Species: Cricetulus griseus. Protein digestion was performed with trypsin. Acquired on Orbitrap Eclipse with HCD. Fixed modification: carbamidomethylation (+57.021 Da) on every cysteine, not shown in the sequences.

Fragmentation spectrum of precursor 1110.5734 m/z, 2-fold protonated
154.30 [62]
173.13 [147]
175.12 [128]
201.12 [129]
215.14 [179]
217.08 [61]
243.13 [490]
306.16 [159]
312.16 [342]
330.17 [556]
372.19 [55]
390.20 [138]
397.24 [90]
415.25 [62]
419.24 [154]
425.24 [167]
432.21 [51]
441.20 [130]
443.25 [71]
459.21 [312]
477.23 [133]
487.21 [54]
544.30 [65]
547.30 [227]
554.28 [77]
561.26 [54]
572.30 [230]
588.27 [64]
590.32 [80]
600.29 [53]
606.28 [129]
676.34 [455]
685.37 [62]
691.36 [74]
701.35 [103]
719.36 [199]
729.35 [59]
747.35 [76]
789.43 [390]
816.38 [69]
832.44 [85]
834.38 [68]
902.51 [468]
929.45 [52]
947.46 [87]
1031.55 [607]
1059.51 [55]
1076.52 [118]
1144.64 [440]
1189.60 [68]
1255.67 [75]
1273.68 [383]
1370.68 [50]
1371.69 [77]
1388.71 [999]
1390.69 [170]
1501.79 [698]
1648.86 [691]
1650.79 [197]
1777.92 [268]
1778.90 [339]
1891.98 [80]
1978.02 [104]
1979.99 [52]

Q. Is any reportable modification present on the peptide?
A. Nope.

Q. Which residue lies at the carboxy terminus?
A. That is arginine (R).

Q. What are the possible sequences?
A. IESLEFLDELELLEQLMR, probability 0.99

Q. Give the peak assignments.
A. 173.13 is SL-CO internal | 175.12 is y1 | 201.12 is SL internal | 215.14 is a2 | 217.08 is ES internal | 243.13 is b2 | 306.16 is y2 | 312.16 is b3-H2O | 330.17 is b3 | 390.20 is LEF internal | 415.25 is a4 | 419.24 is y3 | 425.24 is b4-H2O | 443.25 is b4 | 477.23 is SLEF internal | 544.30 is a5 | 547.30 is y4 | 554.28 is b5-H2O | 572.30 is b5 | 676.34 is y5 | 691.36 is a6 | 701.35 is b6-H2O | 719.36 is b6 | 789.43 is y6 | 832.44 is b7 | 902.51 is y7 | 929.45 is b8-H2O | 947.46 is b8 | 1031.55 is y8 | 1076.52 is b9 | 1144.64 is y9 | 1189.60 is b10 | 1255.67 is y10-H2O | 1273.68 is y10 | 1371.69 is y11-NH3 | 1388.71 is y11 | 1501.79 is y12 | 1648.86 is y13 | 1978.02 is y16

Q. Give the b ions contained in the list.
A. b2, b3, b4, b5, b6, b7, b8, b9 and b10.

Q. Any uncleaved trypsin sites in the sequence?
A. None.